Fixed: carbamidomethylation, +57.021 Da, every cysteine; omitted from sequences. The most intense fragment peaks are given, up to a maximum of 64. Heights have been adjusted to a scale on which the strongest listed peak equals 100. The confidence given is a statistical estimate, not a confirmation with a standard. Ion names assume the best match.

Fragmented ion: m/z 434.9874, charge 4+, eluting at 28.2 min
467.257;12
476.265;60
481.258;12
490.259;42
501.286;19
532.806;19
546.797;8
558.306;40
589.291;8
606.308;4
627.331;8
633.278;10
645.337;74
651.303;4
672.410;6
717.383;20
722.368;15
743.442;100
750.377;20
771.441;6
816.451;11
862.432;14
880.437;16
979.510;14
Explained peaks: {"y4": 501.29, "y5": 558.31, "y6": 645.34, "b5": 589.29, "b6": 717.38, "b7": 880.44, "b8": 979.51, "b8 2+": 490.26, "b9 2+": 546.80, "y6-H2O": 627.33, "b7-H2O": 862.43, "b8-H2O 2+": 481.26}
Leading candidate: TKTEEKYVISGWAPK - 99%
Elemental formula: C80H125N19O24
Theoretical neutral mass: 1735.9145 Da
Precursor error: +3.5 ppm
Intensity explained: 51%
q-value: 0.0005

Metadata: Sample origin: Arabidopsis thaliana. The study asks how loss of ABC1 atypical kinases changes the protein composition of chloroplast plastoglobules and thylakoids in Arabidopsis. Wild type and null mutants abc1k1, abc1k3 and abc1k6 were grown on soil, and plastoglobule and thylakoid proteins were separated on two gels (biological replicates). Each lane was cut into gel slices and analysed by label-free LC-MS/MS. Sample conditions: strain: Col-0; time: 2.5 weeks growth; medium: soil, 16 hour photoperiod. Proteins were subjected to digestion with trypsin. The instrument used was Q Exactive.